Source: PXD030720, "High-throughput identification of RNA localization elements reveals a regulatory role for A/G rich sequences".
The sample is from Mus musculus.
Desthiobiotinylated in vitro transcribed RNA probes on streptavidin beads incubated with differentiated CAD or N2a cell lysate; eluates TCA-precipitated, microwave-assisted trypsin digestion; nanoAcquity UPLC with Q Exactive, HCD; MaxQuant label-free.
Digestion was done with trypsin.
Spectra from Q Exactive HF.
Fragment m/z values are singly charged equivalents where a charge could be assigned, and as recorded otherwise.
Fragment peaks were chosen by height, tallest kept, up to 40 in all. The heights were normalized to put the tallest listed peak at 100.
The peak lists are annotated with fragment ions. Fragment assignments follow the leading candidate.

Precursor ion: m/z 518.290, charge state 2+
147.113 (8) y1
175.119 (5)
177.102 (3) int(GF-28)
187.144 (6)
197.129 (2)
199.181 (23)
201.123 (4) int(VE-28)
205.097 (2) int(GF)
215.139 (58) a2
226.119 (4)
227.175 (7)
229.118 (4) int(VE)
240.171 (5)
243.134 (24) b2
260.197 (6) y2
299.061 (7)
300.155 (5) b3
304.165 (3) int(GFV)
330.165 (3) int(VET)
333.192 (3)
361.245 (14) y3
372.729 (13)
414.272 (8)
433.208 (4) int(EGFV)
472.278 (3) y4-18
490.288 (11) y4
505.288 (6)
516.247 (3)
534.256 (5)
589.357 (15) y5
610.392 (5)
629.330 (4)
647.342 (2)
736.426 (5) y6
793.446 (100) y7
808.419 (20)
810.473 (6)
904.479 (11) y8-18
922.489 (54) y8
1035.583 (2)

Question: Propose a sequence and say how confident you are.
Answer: IEGFVETLK 99%

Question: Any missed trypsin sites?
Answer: No missed cleavages.

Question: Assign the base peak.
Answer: The ion at m/z 793.446 is y7, corresponding to the last 7 residues (GFVETLK), charge 1+.